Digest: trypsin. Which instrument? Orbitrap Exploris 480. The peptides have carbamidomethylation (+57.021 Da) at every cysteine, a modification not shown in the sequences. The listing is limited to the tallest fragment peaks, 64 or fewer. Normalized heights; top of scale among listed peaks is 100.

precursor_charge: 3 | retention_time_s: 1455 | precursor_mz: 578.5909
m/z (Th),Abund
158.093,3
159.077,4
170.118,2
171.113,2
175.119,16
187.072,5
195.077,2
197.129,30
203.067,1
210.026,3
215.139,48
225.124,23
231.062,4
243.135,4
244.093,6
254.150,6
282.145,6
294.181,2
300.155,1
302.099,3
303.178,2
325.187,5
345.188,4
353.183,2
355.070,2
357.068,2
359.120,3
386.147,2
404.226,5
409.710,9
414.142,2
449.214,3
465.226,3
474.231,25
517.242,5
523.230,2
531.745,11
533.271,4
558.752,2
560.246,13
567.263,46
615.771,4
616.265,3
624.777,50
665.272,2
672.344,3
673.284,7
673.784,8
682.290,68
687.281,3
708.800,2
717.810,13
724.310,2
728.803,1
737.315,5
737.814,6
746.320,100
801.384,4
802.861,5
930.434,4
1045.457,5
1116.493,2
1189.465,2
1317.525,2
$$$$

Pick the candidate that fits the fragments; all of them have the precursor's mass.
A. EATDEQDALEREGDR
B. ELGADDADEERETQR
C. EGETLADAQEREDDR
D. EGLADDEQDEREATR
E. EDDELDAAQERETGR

B, ELGADDADEERETQR. Totals of matched b and y ions: 2 for A, 16 for B, 3 for C, 8 for D and 2 for E.

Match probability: 0.99
Identified fragments:
- y1-NH3+, 158.093
- int. AD-CO, 159.077
- int. LG, 171.113
- y1+, 175.119
- int. AD, 187.072
- int. DD-CO, 203.067
- a2+, 215.139
- b2-H2O+, 225.124
- int. DD, 231.062
- b2+, 243.135
- int. GAD, 244.093
- b3-H2O+, 282.145
- b3+, 300.155
- int. ADD, 302.099
- y2+, 303.178
- y5++, 345.188
- b4-H2O+, 353.183
- int. GADD, 359.120
- y3+, 404.226
- y6++, 409.710
- y7-H2O++, 465.226
- y7++, 474.231
- y8-NH3++, 523.230
- y8++, 531.745
- y4+, 533.271
- y9-NH3++, 558.752
- y9++, 567.263
- y10-H2O++, 615.771
- y10-NH3++, 616.265
- y10++, 624.777
- y5-NH3+, 672.344
- y11-H2O++, 673.284
- y11-NH3++, 673.784
- y11++, 682.290
- y12-H2O++, 708.800
- y12++, 717.810
- y13-H2O++, 737.315
- y13-H2O++ isotope, 737.814
- y13++, 746.320
- y6-NH3+, 801.384
- y14++, 802.861
- y7-NH3+, 930.434
- y8-NH3+, 1045.457
- y9-NH3+, 1116.493